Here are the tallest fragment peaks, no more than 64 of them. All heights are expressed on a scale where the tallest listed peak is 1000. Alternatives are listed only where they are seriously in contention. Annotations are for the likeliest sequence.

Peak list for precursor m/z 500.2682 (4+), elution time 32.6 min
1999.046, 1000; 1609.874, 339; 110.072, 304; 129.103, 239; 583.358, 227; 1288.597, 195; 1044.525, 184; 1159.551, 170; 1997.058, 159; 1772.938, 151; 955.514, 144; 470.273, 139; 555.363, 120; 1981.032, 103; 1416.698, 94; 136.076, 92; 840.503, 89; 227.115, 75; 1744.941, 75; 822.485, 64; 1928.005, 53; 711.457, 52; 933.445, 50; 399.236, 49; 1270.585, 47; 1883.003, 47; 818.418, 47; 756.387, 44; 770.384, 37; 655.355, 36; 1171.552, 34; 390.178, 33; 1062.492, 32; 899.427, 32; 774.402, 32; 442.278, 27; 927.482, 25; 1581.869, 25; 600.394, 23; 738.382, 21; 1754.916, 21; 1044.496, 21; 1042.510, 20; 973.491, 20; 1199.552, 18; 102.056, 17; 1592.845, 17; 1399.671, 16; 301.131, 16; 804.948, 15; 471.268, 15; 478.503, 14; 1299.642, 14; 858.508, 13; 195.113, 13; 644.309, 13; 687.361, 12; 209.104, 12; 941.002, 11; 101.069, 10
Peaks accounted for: [(102.056, "imm(E)"), (110.072, "imm(H)"), (136.076, "imm(Y)"), (209.104, "y2-H2O+"), (227.115, "y2+"), (390.178, "y3+"), (399.236, "b3+"), (442.278, "a4+"), (470.273, "b4+"), (555.363, "a5+"), (583.358, "b5+"), (644.309, "y12++"), (711.457, "b6+"), (756.387, "y14-NH3++"), (804.948, "b15++"), (822.485, "b7-H2O+"), (840.503, "b7+"), (1044.525, "y10+"), (1270.585, "y12-NH3+"), (1754.916, "b16-NH3+")]
Call: RLEALKENGGARLAEYHA
Assignment confidence: 0.90
Elemental formula: C86H140N28O27
Monoisotopic mass: 1997.0443 Da
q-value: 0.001
Source protein: Apolipoprotein A-I (APOA1, P02647)
Organism: Homo sapiens
Measured neutral mass: 1997.044 Da
Order taken from the database: R1-E3, G9-E15, H17-A18

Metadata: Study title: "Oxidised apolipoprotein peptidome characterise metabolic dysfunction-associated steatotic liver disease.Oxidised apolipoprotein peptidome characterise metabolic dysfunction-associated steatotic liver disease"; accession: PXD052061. The sample is from Homo sapiens. Conditions of this sample: material: serum. Data were acquired on peptides that had not been treated with a protease. Acquisition was done on Q Exactive.